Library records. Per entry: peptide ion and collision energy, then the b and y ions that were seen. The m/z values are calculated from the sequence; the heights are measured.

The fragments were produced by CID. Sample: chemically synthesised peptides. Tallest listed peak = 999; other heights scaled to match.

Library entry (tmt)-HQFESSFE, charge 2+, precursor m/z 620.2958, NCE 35
295.129 740 y2
367.229 222 b1
382.161 111 y3
386.203 629 b4++
429.719 777 b5++
469.193 259 y4
473.235 703 b6++
495.288 333 b2
546.769 333 b7++
598.235 962 y5
642.356 407 b3
745.304 185 y6
771.399 962 b4
858.431 592 b5
873.362 111 y7
945.463 999 b6
1092.531 111 b7

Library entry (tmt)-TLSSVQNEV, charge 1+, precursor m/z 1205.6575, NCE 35
444.302 110 b2
531.334 120 b3
588.299 20 y5
618.366 260 b4
717.434 380 b5
845.493 509 b6
875.447 20 y8
959.536 370 b7
1088.578 999 b8

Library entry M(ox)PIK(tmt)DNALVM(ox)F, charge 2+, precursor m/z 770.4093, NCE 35
313.122 327 y2
358.180 34 b3
412.190 155 y3
508.276 52 b7++
525.274 69 y4
564.818 69 b8++
591.823 34 y8++
596.311 86 y5
614.352 327 b9++
648.365 52 y9++
687.870 999 b10++
696.892 138 y10++
710.354 69 y6
715.437 155 b4
825.381 34 y7
830.464 86 b5
944.507 69 b6
1015.544 155 b7
1128.628 293 b8
1182.639 69 y8
1227.697 448 b9

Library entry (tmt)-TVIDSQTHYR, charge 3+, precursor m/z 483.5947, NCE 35
175.119 346 y1
238.124 93 y3++
288.648 826 y4++
331.218 53 b1
338.182 280 y2
352.677 67 y5++
396.193 959 y6++
430.286 346 b2
453.707 160 y7++
475.241 400 y3
510.249 67 y8++
543.370 453 b3
556.301 186 b8++
559.783 67 y9++
576.289 559 y4
637.833 932 b9++
658.397 999 b4
704.347 107 y5
745.429 146 b5
791.379 93 y6
873.488 53 b6
906.406 40 y7
974.536 40 b7